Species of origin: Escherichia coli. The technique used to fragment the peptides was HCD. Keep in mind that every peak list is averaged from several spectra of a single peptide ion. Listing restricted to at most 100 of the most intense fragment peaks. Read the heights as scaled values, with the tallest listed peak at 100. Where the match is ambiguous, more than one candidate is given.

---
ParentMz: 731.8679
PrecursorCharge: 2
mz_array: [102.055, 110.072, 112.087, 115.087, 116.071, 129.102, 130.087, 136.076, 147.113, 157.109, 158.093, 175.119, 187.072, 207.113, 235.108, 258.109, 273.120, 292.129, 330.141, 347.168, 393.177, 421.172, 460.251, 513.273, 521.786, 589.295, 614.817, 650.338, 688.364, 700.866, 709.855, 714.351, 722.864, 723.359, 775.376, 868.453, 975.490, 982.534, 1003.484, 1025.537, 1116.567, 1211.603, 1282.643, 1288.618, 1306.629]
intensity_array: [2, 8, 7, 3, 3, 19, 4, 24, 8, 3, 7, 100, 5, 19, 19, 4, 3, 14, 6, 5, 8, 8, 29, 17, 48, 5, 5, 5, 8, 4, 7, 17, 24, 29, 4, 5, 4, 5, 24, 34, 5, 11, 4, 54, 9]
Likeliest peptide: YAGEPTRVEIGDR, probability 99%
Elemental formula: C62H99N19O22 | Calculated mass: 1461.7212 Da | Matched intensity: 86% | Protein: Acyl-[acyl-carrier-protein]--UDP-N-acetylglucosamine O-acyltransferase (lpxA, P0A722) | Residues: 77-89 | Taxon: Escherichia coli | Order not shown by the fragments: P5-R7, G11-D12
Matched peaks: 175.119 y1, 347.168 y3, 460.251 y4, 589.295 y5, 688.364 y6, 521.786 y9(2+), 614.817 y11(2+), 650.338 y12(2+), 235.108 b2, 292.129 b3, 421.172 b4, 775.376 b7, 1003.484 b9, 1116.567 b10, 1288.618 b12, 157.109 y1-18, 158.093 y1-17, 273.120 y2-17, 330.141 y3-17, 1025.537 y9-17, 513.273 y9-17(2+), 1211.603 y11-17, 1282.643 y12-17, 207.113 a2, 393.177 a4, 975.490 a9, 722.864 precursor-18(2+), 723.359 precursor-17(2+), 187.072 int GE, 258.109 int AGE, 102.055 imm. E, 112.087 imm. R-17, 136.076 imm. Y